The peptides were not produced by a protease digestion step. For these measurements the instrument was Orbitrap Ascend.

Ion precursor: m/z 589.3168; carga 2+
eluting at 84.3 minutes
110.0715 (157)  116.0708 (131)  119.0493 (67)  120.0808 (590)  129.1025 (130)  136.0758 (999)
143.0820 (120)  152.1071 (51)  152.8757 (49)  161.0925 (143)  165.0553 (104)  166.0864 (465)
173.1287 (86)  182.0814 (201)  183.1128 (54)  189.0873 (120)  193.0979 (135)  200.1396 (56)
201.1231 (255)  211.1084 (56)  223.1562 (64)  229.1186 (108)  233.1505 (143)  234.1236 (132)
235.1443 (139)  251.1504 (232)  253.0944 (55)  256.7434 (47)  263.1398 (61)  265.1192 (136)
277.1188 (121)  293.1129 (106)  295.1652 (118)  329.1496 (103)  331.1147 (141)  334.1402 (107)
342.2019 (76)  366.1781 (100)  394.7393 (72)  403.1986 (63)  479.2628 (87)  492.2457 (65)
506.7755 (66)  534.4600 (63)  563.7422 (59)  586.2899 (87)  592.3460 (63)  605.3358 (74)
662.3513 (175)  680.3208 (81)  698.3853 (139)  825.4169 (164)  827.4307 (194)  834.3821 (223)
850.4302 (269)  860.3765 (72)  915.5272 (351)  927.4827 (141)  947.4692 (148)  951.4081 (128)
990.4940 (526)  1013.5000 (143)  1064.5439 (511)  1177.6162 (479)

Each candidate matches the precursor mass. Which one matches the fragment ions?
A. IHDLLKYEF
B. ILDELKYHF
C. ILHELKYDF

The answer is A, IHDLLKYEF. b and y ion matches: 9 for A, 4 for B and 3 for C.

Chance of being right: 99%
Interpreted peaks: 166.0864 -> y1, 586.2899 -> y4, 927.4827 -> y7, 1064.5439 -> y8, 251.1504 -> b2, 366.1781 -> b3, 479.2628 -> b4, 592.3460 -> b5, 506.7755 -> b8²⁺, 277.1188 -> y2-H2O, 223.1562 -> a2, 342.2019 -> int DLL, 110.0715 -> Imm-H, 120.0808 -> Imm-F, 136.0758 -> Imm-Y